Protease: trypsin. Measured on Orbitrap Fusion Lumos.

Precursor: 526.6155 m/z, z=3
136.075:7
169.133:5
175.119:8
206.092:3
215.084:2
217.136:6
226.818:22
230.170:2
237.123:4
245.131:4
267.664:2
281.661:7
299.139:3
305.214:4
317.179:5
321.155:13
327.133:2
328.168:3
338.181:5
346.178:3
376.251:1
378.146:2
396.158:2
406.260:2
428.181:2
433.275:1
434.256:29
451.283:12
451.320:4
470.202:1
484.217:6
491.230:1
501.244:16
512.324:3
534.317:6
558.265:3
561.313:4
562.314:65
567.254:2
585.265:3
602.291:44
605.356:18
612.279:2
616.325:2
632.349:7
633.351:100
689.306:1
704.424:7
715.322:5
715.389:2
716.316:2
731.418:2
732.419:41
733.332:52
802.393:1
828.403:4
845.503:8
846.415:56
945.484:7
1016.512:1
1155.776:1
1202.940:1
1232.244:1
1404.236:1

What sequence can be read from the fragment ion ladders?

The neutral mass calculated from the precursor m/z 526.6155 and charge 3+ is 1576.825 Da.

y ladder, starting at 19.018 for water plus a proton, read from the C-terminus:
y1 175.119: +156.101 = R
y2 338.181: +163.062 = Y
y3 501.244: +163.063 = Y
y4 602.291: +101.047 = T
y5 733.332: +131.041 = M
y6 846.415: +113.083 = L/I
y7 945.484: +99.069 = V
y8 1016.512: +71.028 = A
From the final y ion to the whole peptide (MH+): 561.32 = a gap that fits A + W, or E + Q, after taking off the terminal +304.21 (order open)

b series, read from the N-terminus, starting from a proton (1.007):
b1 434.256: +433.249 = E with the terminal +304.21
b2 562.314: +128.058 = Q
b3 633.351: +71.037 = A
b4 732.419: +99.068 = V
b5 845.503: +113.084 = L/I

The peptide assignment is [TMTpro]-EQAVLMTYYR, for which the calculated mass is 1576.824 Da. Note that the steps do not separate L from I.

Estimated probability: 99%
Matched peaks: b3 = 633.351, b2 = 562.314, y6 = 846.415, y5 = 733.332, y4 = 602.291, b4 = 732.419, b1 = 434.256, a3 = 605.356, y3 = 501.244, y2-17 = 321.155, b5 = 845.503, y1 = 175.119, immonium Y = 136.075, y7 = 945.484, a4 = 704.424, internal LM-28 = 217.136, a2 = 534.317, y3-17 = 484.217, y5-18 = 715.322, y2 = 338.181, internal LM = 245.131, whole tag = 305.214, y6-18 = 828.403, internal LMT-18 = 328.168, internal LMT = 346.178, y4-17 = 585.265, internal YY-28 = 299.139, b3-17 = 616.325, a1 = 406.260, internal MTY-18 = 378.146, internal MTY = 396.158, internal YY = 327.133, b4-17 = 715.389, internal TYY = 428.181, y8 = 1016.512